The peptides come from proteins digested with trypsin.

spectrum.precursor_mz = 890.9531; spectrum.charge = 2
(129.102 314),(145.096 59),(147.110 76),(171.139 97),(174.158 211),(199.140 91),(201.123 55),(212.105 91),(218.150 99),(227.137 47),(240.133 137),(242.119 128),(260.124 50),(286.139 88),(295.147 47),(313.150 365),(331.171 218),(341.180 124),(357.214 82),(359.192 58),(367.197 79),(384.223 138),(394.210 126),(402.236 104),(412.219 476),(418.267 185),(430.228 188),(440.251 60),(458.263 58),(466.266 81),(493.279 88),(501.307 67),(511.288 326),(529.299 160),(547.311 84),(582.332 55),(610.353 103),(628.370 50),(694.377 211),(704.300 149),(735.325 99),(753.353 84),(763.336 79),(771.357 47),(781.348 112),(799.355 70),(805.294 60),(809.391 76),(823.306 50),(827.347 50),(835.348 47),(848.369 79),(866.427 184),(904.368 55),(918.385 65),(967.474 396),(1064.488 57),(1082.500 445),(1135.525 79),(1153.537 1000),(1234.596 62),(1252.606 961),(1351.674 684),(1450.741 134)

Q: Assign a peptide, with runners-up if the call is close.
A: ATGTVVVADTGDFESIAK
Estimated confidence: almost certain

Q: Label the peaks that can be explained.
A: [(218.150, "y(2)"), (418.267, "y(4)"), (547.311, "y(5)"), (694.377, "y(6)"), (866.427, "y(8)"), (967.474, "y(9)"), (1082.500, "y(10)"), (1153.537, "y(11)"), (1252.606, "y(12)"), (1351.674, "y(13)"), (1450.741, "y(14)"), (430.228, "b(5)"), (529.299, "b(6)"), (628.370, "b(7)"), (1234.596, "b(13)"), (129.102, "y(1)-H2O"), (201.123, "y(2)-NH3"), (1064.488, "y(10)-H2O"), (1135.525, "y(11)-H2O"), (212.105, "b(3)-H2O"), (313.150, "b(4)-H2O"), (412.219, "b(5)-H2O"), (511.288, "b(6)-H2O"), (610.353, "b(7)-H2O"), (145.096, "a(2)"), (402.236, "a(5)"), (501.307, "a(6)"), (260.124, "internal TGT"), (286.139, "internal VAD"), (357.214, "internal GTVV"), (359.192, "internal TGTV")]

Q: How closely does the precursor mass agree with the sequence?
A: +1.5 ppm, based on a calculated m/z of 890.9518.

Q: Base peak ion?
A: The peak at m/z 1153.537 is assigned to y(11), which represents the last 11 residues (ADTGDFESIAK), charge 1+.

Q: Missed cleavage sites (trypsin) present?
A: No missed cleavages.

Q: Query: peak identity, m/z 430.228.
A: m/z 430.228 is b(5): the first 5 residues (ATGTV), charge 1+.